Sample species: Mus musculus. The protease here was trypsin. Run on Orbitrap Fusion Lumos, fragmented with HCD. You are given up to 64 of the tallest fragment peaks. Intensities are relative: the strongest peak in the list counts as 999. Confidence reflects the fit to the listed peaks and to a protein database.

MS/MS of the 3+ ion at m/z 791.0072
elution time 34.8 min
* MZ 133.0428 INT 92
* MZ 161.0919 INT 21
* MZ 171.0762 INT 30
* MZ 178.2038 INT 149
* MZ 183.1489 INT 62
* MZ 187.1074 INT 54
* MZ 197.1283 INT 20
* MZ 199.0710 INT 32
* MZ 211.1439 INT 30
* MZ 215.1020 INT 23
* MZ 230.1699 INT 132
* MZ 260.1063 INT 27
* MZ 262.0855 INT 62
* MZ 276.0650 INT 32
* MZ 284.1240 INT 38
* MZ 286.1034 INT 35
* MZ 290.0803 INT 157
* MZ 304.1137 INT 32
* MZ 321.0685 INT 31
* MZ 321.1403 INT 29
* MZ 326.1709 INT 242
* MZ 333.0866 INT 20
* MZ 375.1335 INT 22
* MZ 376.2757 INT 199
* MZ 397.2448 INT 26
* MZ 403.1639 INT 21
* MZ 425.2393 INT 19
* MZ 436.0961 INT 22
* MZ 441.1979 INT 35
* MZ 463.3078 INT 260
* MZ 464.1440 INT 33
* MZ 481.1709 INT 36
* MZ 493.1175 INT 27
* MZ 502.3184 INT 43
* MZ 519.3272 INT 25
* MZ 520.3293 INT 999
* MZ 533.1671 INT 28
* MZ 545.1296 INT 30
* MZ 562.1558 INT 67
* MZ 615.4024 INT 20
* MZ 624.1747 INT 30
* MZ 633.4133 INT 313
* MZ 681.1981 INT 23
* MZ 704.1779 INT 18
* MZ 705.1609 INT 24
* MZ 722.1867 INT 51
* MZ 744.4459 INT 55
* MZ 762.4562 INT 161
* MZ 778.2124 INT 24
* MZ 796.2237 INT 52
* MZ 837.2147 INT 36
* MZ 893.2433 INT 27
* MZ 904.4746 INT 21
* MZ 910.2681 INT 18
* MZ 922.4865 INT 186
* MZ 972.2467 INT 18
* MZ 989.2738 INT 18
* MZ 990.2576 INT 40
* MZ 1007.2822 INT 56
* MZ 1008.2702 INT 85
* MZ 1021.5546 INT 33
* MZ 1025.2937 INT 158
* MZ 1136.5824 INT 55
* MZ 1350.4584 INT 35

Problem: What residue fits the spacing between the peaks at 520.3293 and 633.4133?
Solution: Delta = 113.0840; match: leucine or isoleucine (L/I) (residue mass 113.0841).

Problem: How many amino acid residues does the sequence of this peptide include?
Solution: A total of 19 residues.

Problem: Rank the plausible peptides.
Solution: STDC(+57.02)C(+57.02)GDNDPIDVC(+57.02)EIGSK(+229.16)
Confidence in the match: confident, 99%

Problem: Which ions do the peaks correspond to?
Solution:
376.28 y1 +K(+229.16)
463.31 y2 +S
520.33 y3 +G
633.41 y4 +I
762.46 y5 +E
922.49 y6 +C(+57.02)
1021.55 y7 +V
1136.58 y8 +D
304.11 b3 +STD
464.14 b4 +C(+57.02)
624.17 b5 +C(+57.02)
681.20 b6 +G
796.22 b7 +D
910.27 b8 +N
1025.29 b9 +D
1350.46 b12 +PID
502.32 y3-H2O
615.40 y4-H2O
744.45 y5-H2O
904.47 y6-H2O
171.08 b2-H2O
286.10 b3-H2O
778.21 b7-H2O
893.24 b8-NH3
1007.28 b9-H2O
1008.27 b9-NH3
161.09 a2
183.15 internal PI-CO
187.11 internal DV-CO
211.14 internal PI
215.10 internal DV
260.11 internal VC(+57.02)
262.09 internal C(+57.02)E-CO
276.07 internal DC(+57.02)
290.08 internal C(+57.02)E
321.07 internal C(+57.02)C(+57.02)
326.17 internal DPI
333.09 internal C(+57.02)GD
375.13 internal DVC(+57.02)
403.16 internal C(+57.02)EI
425.24 internal PIDV
436.10 internal DC(+57.02)C(+57.02)
441.20 internal DPID
493.12 internal DC(+57.02)C(+57.02)G
133.04 Imm-C(cam)
230.17 cleaved tag

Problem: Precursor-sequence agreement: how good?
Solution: The error is +0.9 ppm, given a calculated m/z of 791.0065.

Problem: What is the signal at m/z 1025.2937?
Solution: The peak at m/z 1025.2937 comes from b9, that is, the first 9 residues (STDCCGDND), charge 1+.

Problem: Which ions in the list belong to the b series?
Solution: b3, b4, b5, b6, b7, b8, b9 and b12.

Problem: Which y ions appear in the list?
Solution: y1, y2, y3, y4, y5, y6, y7 and y8.